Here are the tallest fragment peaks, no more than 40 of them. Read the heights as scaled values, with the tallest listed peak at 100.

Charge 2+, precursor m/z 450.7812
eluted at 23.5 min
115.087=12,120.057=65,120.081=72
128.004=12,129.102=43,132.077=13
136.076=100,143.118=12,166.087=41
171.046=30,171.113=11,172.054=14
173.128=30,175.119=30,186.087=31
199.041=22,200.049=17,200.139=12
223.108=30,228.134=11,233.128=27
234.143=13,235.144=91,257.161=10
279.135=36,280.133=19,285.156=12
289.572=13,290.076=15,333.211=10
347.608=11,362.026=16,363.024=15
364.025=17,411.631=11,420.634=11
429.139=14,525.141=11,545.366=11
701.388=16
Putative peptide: NQLVIVSK
Probability correct: 85%
Close rivals: none of these (15%)
Modified residues: none
Calculated mass: 899.5440 Da
Precursor mass error: +4.2 ppm
Matched intensity: 8%
Backbone bonds with an ion: 3 of 7
Residues the ladder does not order: N1-L3, V4-I5, S7-K8
Labelled peaks:
* 129.102 = y1-H2O
* 234.143 = y2
* 333.211 = y3
* 545.366 = y5

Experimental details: The proteins were cleaved with trypsin. Mass spectrometer Q Exactive, fragmentation HCD.